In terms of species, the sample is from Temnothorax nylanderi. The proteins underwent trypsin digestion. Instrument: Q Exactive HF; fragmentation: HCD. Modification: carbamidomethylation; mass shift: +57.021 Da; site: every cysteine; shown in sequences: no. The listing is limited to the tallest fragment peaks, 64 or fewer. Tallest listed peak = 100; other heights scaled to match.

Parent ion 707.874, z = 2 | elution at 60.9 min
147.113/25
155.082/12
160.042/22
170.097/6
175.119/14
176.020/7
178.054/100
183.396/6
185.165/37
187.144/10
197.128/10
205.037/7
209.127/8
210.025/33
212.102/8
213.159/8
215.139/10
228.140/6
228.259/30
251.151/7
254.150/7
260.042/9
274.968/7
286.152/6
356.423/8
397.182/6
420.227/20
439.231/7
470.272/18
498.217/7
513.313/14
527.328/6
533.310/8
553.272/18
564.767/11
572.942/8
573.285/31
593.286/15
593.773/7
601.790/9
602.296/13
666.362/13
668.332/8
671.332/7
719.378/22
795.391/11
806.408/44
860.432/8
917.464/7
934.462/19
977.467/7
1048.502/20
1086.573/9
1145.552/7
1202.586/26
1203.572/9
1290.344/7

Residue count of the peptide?
It has 13 residues.

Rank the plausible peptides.
VLGPNQSGEICIK
Reliability: 0.99
Lower-ranked matches: nothing close

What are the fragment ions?
y1 = 147.113; y3 = 420.227; y4 = 533.310; y6 = 719.378; y7 = 806.408; y8 = 934.462; y9 = 1048.502; y10 = 1145.552; y10++ = 573.285; y11 = 1202.586; y11++ = 601.790; b2 = 213.159; y10-NH3++ = 564.767; y11-NH3++ = 593.286; a2 = 185.165; int GPNQ = 397.182; y11++ M+1 = 602.296

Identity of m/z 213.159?
The ion b2 accounts for m/z 213.159: the first 2 residues (VL), charge 1+.

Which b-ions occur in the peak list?
b2.

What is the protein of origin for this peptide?
Luciferin 4-monooxygenase (LOC112460354, A0A6J1QJN2, Temnothorax curvispinosus), residues 630 to 642; it is shared, with other genes numbering 1.

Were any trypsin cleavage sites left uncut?
No, none.